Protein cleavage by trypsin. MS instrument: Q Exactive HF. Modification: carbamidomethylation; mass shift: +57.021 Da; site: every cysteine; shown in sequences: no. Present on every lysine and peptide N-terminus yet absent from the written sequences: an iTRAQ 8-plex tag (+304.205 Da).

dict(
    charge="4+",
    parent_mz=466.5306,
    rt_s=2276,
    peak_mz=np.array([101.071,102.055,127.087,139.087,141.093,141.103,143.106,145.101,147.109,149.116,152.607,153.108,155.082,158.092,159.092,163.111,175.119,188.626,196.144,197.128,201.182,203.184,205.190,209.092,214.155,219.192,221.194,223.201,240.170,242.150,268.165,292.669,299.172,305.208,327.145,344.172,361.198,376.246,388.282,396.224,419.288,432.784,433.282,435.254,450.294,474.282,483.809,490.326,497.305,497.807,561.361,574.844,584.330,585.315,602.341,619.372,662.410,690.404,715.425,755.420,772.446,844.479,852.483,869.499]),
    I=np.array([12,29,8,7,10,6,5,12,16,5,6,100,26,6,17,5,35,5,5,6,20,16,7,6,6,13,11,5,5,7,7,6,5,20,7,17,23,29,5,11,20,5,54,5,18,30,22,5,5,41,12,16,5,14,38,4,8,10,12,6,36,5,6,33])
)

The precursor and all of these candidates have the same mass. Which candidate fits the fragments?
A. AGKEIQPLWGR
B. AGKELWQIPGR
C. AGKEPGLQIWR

AGKEPGLQIWR (C).

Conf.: 99%
Matched peaks: 101.071 imm. Q, 102.055 imm. E, 127.087 PG-CO internal, 155.082 PG internal, 158.092 y1-NH3, 159.092 imm. W, 175.119 y1, 214.155 LQ-CO internal, 242.150 LQ internal, 268.165 PGL internal, 299.172 GLQ internal, 344.172 y2-NH3, 361.198 y2, 376.246 b1, 396.224 PGLQ internal, 435.254 y7^2, 474.282 y3, 490.326 GK internal, 497.807 b4^2, 574.844 b6^2, 584.330 y4-H2O, 585.315 y4-NH3, 602.341 y4, 619.372 GKE internal, 715.425 y5, 755.420 y6-NH3, 772.446 y6, 869.499 y7